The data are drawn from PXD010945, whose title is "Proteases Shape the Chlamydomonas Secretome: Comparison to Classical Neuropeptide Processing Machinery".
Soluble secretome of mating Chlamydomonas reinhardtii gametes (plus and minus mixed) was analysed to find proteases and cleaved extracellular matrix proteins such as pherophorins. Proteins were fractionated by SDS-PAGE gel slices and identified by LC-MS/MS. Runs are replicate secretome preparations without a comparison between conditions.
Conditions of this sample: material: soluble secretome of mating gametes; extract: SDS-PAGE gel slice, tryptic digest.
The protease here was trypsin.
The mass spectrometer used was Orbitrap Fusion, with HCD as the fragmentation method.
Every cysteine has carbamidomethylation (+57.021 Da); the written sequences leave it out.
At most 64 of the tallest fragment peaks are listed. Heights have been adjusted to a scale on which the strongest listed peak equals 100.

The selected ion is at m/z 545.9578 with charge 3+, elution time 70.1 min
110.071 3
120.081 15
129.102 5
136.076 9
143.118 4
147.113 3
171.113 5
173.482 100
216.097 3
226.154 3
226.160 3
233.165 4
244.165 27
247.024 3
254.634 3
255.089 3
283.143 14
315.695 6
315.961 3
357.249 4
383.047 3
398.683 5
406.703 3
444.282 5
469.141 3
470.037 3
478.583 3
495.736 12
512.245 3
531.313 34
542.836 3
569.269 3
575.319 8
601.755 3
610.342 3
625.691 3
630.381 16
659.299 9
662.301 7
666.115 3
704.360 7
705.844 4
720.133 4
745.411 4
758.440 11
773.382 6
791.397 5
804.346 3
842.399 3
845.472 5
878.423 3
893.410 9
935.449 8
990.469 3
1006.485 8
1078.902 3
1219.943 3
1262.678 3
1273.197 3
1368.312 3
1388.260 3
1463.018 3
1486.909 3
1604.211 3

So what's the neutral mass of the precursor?
In daltons, 1634.852, from (m/z − 1.00728) × 3.

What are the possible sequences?
KAFLDESSGAVSSLPK - 99%

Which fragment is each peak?
immonium F 120.081
y1-H2O 129.102
y1 147.113
int(SGA) 216.097
y2-H2O 226.154
y2 244.165
y6++ 315.695
y3 357.249
y4 444.282
y5 531.313
b5 575.319
y6 630.381
b6 704.360
y8 758.440
b7-H2O 773.382
b7 791.397
y9 845.472
b8 878.423
b9 935.449
b10 1006.485